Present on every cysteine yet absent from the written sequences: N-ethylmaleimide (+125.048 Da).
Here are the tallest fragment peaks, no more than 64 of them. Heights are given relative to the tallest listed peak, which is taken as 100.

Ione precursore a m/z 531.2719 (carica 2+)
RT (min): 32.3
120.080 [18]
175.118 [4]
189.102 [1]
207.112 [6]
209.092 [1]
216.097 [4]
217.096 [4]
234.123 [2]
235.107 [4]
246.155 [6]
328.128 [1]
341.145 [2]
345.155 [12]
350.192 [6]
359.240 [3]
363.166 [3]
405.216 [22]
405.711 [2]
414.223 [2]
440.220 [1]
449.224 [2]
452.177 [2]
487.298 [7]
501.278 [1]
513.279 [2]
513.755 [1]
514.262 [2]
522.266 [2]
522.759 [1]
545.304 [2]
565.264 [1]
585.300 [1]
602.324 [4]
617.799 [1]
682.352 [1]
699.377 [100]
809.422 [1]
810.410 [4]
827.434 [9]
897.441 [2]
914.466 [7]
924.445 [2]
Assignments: 175.118 -> y1 | 246.155 -> y2 | 359.240 -> y3 | 487.298 -> y4 | 602.324 -> y5 | 699.377 -> y6 | 350.192 -> y6^2+ | 827.434 -> y7 | 414.223 -> y7^2+ | 914.466 -> y8 | 235.107 -> b2 | 363.166 -> b3 | 585.300 -> y5-NH3 | 682.352 -> y6-NH3 | 809.422 -> y7-H2O | 810.410 -> y7-NH3 | 405.216 -> y7-H2O^2+ | 405.711 -> y7-NH3^2+ | 897.441 -> y8-NH3 | 449.224 -> y8-NH3^2+ | 217.096 -> b2-H2O | 345.155 -> b3-H2O | 207.112 -> a2 | 522.266 -> precursor-H2O^2+ | 522.759 -> precursor-NH3^2+ | 216.097 -> SQ internal | 341.145 -> QPD internal | 120.080 -> immonium F
Proposed peptide: FSQPDQIAR
Assignment confidence: 99%
Modified residues: none; Error: -0.9 ppm; Intensity explained: 91%; Backbone bonds with an ion: 8 of 8; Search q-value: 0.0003; Order taken from the database: none

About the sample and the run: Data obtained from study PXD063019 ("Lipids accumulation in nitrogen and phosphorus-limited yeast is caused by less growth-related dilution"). Organisms in this study: Yarrowia lipolytica and Rhodotorula toruloides. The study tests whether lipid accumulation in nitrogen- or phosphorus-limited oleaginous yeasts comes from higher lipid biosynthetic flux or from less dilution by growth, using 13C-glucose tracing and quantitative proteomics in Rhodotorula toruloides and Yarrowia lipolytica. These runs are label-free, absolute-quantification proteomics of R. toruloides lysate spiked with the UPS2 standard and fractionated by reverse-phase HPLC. Enzyme used for proteolysis: trypsin. The experiment used HCD for fragmentation.